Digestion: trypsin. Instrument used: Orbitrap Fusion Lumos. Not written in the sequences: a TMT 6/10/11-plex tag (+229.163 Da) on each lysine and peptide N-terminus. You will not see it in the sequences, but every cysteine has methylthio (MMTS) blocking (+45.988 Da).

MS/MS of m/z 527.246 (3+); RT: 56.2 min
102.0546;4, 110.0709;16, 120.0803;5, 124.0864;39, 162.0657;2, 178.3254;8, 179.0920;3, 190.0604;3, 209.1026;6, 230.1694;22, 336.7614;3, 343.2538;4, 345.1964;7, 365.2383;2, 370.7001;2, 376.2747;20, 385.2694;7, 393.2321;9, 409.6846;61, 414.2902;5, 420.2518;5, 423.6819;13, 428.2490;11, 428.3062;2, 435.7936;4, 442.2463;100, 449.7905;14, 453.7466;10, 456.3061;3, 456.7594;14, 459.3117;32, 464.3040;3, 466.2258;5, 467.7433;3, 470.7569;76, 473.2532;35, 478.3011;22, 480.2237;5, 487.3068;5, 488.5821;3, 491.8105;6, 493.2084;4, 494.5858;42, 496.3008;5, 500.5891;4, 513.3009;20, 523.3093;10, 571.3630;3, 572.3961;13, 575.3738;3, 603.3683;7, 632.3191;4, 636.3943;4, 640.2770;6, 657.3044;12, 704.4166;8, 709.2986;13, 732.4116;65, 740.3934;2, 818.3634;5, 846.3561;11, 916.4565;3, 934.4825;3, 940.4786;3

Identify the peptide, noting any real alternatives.
NCFS[Phospho]HLM[Oxidation]K [0.99]

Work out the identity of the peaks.
prec-H3PO4^3 = 494.5858 | y2-CH4SO = 459.3117 | tag ion = 230.1694 | y1 = 376.2747 | immonium H = 110.0709 | y3-CH4SO = 572.3961 | b4-H3PO4 = 709.2986 | b5-H3PO4^2 = 423.6819 | b5-H3PO4 = 846.3561 | y2 = 523.3093 | b3 = 640.2770 | immonium F = 120.0803 | b6-H3PO4^2 = 480.2237 | b2 = 493.2084 | y3 = 636.3943

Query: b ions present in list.
b2 and b3.

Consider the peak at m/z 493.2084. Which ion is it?
At m/z 493.2084 the ion is b2, which denotes the first 2 residues (NC), charge 1+.

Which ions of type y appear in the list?
y1, y2 and y3.

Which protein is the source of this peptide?
Mannose-6-phosphate isomerase (Mpi, Q924M7), residues 196 to 203.